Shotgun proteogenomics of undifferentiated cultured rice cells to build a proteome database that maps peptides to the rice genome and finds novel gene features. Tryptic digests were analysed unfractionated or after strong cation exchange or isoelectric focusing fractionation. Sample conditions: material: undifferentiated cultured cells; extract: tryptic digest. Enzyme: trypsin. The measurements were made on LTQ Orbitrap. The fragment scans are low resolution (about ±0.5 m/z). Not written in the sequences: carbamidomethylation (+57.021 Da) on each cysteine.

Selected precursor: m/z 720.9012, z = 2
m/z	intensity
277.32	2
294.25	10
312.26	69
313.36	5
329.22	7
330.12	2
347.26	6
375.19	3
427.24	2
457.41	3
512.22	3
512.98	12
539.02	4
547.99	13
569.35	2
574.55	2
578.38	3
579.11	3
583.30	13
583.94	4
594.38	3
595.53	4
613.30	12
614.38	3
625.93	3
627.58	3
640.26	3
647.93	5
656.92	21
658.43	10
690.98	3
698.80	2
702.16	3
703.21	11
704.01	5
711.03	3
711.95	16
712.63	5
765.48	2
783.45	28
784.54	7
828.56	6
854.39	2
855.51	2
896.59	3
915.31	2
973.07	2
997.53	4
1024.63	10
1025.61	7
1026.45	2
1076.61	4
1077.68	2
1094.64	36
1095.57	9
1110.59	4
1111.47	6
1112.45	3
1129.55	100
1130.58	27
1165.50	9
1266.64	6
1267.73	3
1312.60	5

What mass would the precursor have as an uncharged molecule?
1439.788 Da [(m/z − 1.00728) × 2].

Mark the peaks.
{"y(2)-H2O": 294.25, "y(2)": 312.26, "b(3)-H2O": 329.22, "b(3)": 347.26, "y(10) 2+": 547.99, "y(11) 2+": 583.30, "y(5)": 613.30, "y(5) isotope": 614.38, "y(12) 2+": 656.92, "b(6)": 658.43, "p-H2O 2+": 711.95, "y(7)-H2O": 765.48, "y(7)": 783.45, "y(7) isotope": 784.54, "b(8)": 828.56, "y(8)": 896.59, "y(10)-H2O": 1076.61, "y(10)": 1094.64, "y(10) isotope": 1095.57, "b(11)": 1129.55, "b(11) isotope": 1130.58, "y(11)": 1165.50, "b(12)": 1266.64, "b(12) isotope": 1267.73}

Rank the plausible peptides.
KFAPTIGISVDHR - secure, 99%